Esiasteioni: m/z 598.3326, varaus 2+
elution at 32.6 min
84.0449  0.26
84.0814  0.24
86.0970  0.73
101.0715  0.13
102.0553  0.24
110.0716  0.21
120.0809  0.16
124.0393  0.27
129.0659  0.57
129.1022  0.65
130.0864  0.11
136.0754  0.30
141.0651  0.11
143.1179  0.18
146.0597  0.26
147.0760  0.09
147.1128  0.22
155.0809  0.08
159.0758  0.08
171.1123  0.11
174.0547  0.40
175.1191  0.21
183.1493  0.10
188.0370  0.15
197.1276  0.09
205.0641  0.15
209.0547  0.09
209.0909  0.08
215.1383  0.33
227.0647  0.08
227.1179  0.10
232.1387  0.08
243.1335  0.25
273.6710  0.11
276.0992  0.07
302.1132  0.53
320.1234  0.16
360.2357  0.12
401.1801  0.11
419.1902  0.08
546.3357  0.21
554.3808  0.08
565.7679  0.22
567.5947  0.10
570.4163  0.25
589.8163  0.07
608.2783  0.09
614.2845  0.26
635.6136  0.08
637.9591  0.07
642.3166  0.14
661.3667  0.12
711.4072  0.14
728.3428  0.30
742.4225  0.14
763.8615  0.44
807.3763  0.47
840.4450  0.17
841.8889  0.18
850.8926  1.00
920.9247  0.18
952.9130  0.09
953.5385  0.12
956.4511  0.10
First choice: ELIESYSVKK
Estimated probability: 0.90
Modified residues: none
Formula: C54H90N12O18
Calculated mass: 1194.6496 Da
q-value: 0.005
Protein: tRNA (guanine(10)-N(2))-methyltransferase TRMT11 (TRMT11, Q7Z4G4)
Position in protein: 181-190
Organism: Homo sapiens
Stretches of unproven order: E1-L2, S5-K9
Identified fragments:
m/z 84.0449: immonium E-H2O
m/z 84.0814: immonium K-NH3
m/z 86.0970: immonium L/I
m/z 102.0553: a1
m/z 129.1022: y1-H2O
m/z 130.0864: y1-NH3
m/z 136.0754: immonium Y
m/z 147.1128: y1
m/z 215.1383: a2
m/z 243.1335: b2
m/z 589.8163: precursor-NH3++
m/z 711.4072: y6
m/z 840.4450: y7
m/z 953.5385: y8

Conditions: Organism: Homo sapiens. Sample conditions: strain: HEK293; material: cell lysate; extract: GFP-Trap affinity pull-down. Digestion: trypsin. Instrument and fragmentation method: Q Exactive HF-X, HCD.